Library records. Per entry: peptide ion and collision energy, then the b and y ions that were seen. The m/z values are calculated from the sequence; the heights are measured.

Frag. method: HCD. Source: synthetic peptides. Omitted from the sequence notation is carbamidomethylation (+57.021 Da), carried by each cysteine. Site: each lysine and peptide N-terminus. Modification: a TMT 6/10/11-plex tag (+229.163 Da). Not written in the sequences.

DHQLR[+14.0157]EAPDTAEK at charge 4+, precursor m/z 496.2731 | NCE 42
241.632=2 [b2 2+],305.661=9 [b3 2+],341.524=7 [b6 3+],345.197=23 [b1],
365.203=9 [b7 3+],376.276=78 [y1],435.896=2 [b9 3+],447.261=6 [b5 2+],
482.256=15 [b2],505.318=75 [y2],511.783=22 [b6 2+],547.301=35 [b7 2+],
576.355=22 [y3],595.828=4 [b8 2+],610.315=7 [b3],653.341=100 [b9 2+],
677.403=2 [y4],703.865=6 [b10 2+],723.399=4 [b4]

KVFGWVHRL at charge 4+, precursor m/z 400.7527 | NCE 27
213.135=18 [y3 2+],262.669=10 [y4 2+],288.203=7 [y2],294.218=3 [b1 2+],
343.752=16 [b2 2+],355.708=2 [y5 2+],384.219=1 [y6 2+],417.286=19 [b3 2+],
425.262=92 [y3],445.797=100 [b4 2+],457.753=1 [y7 2+],524.330=38 [y4],
538.836=74 [b5 2+],588.371=8 [b6 2+],710.410=2 [y5],767.431=3 [y6],
890.586=2 [b4]

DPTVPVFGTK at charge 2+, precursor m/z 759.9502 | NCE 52
345.197=100 [b1],376.276=12 [y1],442.250=12 [b2],477.323=4 [y2],
534.345=6 [y3],543.298=12 [b3],642.366=2 [b4],681.413=4 [y4]

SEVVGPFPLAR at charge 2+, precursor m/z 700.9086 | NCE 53
175.119=58 [y1],246.156=8 [y2],317.202=34 [b1],359.240=1 [y3],
446.245=100 [b2],456.293=10 [y4],545.313=51 [b3],603.361=1 [y5],
644.382=17 [b4],700.414=2 [y6],701.403=33 [b5],757.436=3 [y7],
798.456=1 [b6],856.504=1 [y8],945.524=1 [b7]

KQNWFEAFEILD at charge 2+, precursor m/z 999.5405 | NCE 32
247.129=5 [y2],587.428=3 [b1],646.364=33 [b6 2+],681.882=46 [b7 2+],
715.487=2 [b2],755.416=32 [b8 2+],819.938=100 [b9 2+],829.530=3 [b3],
876.480=16 [b10 2+],933.022=2 [b11 2+],1015.609=2 [b4],1162.677=2 [b5],
1291.720=2 [b6],1362.757=2 [b7],1638.868=1 [b9]

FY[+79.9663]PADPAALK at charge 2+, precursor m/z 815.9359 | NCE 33
376.276=40 [y1],377.239=23 [b1],489.360=13 [y2],560.397=9 [y3],
620.268=35 [b2],631.434=2 [y4],728.487=100 [y5],843.514=4 [y6],
903.385=84 [b5],1011.604=23 [y8],1071.475=4 [b7],1142.512=3 [b8],
1254.633=5 [y9],1255.596=6 [b9]

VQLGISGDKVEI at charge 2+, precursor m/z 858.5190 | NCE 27
329.239=72 [b1],457.297=43 [b2],570.381=44 [b3],627.403=17 [b4],
678.916=30 [b9 2+],694.403=5 [y11 2+],717.471=92 [y4],728.450=71 [b10 2+],
740.487=37 [b5],792.972=100 [b11 2+],827.519=19 [b6],832.498=4 [y5],
884.540=3 [b7],889.519=17 [y6],976.551=31 [y7],999.567=59 [b8],
1089.635=4 [y8],1146.657=24 [y9],1259.741=17 [y10],1387.799=18 [y11]